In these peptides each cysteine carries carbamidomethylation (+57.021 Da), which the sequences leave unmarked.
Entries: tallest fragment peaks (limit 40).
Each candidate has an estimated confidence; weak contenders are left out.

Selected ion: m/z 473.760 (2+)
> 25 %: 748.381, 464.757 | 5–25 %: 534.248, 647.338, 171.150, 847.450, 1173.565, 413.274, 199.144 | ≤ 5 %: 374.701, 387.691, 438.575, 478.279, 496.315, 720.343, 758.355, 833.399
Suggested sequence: VVTLTEER
P(correct): 90%
Alternative assignments: none close
Theoretical neutral mass: 945.5131 Da
Bond coverage: 4 of 7
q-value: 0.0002
Taxon: Mus musculus
Peak identities: a2 (171.150), b2 (199.144), b4 (413.274), parent-H2O++ (464.757), b5-H2O (496.315), y4 (534.248), y5 (647.338), y6 (748.381), y7 (847.450)

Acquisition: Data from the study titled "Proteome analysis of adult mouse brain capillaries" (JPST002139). Sample species: Mus musculus. Sample conditions: time: adult. The sample was digested using trypsin. Acquired on TripleTOF 5600.